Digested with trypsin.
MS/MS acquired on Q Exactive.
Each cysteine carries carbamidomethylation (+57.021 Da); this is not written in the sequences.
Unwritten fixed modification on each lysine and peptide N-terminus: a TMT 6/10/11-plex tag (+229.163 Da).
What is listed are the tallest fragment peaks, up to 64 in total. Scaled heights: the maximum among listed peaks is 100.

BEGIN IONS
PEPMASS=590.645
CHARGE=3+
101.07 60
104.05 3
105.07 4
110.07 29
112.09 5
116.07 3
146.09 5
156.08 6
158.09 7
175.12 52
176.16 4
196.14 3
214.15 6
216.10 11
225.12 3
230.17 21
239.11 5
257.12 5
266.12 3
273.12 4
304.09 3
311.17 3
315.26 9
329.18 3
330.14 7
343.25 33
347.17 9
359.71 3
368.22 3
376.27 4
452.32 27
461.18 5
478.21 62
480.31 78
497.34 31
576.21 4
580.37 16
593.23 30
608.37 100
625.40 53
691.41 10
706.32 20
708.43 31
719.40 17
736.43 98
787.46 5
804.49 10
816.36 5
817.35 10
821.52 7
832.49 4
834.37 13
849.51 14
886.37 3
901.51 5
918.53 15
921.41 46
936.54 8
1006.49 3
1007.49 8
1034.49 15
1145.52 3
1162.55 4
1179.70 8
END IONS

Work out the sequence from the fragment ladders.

Precursor (3+) at m/z 590.645: neutral mass 1768.913 Da.

y series, reading in from the C-terminus, initial value water plus a proton (19.018):
y1 175.12: +156.10 = R
y3 347.17: +172.05 = a gap that fits D + G (order open)
y4 478.21: +131.04 = M
y5 593.23: +115.02 = D
y6 706.32: +113.09 = L/I
y7 834.37: +128.05 = Q
y8 921.41: +87.04 = S
y9 1034.49: +113.08 = L/I
y10 1162.55: +128.06 = Q
End of the y ladder to MH+: 607.37 = a gap (residues unknown)

b ladder (N-terminus first), start = proton (1.007):
b1 343.25: +342.24 = L/I with the terminal +229.16
b2 480.31: +137.06 = H
b3 608.37: +128.06 = Q
b4 736.43: +128.06 = Q
b5 849.51: +113.08 = L/I
b6 936.54: +87.03 = S

Combined: LHQQLSQLDM{172.05}R. These steps give only the mass of each gap. L is written for L/I.

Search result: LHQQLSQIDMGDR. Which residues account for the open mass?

The gap of 172.05 is GD, calculated 172.048.
The whole peptide comes to 1768.909 Da, against 1768.913 measured.

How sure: 0.99
Marked peaks: imm. Q = 101.07, imm. M = 104.05, imm. H = 110.07, imm. R-NH3 = 112.09, y_1-NH3 = 158.09, y_1 = 175.12, int SQ = 216.10, tag ion = 230.17, int QQ = 257.12, int HQ = 266.12, y_2-NH3 = 273.12, int DMG = 304.09, int QLS-H2O = 311.17, a_1 = 315.26, int QLS = 329.18, y_3-NH3 = 330.14, b_1 = 343.25, y_3 = 347.17, b_4-H2O²⁺ = 359.71, a_2 = 452.32, y_4-NH3 = 461.18, y_4 = 478.21, b_2 = 480.31, y_5-NH3 = 576.21, a_3 = 580.37, y_5 = 593.23, b_3 = 608.37, y_6 = 706.32, a_4 = 708.43, b_4-NH3 = 719.40, b_4 = 736.43, y_7-H2O = 816.36, y_7-NH3 = 817.35, a_5 = 821.52, b_5-NH3 = 832.49, y_7 = 834.37, b_5 = 849.51, b_6-H2O = 918.53, y_8 = 921.41, b_6 = 936.54, y_9 = 1034.49, y_10-NH3 = 1145.52, y_10 = 1162.55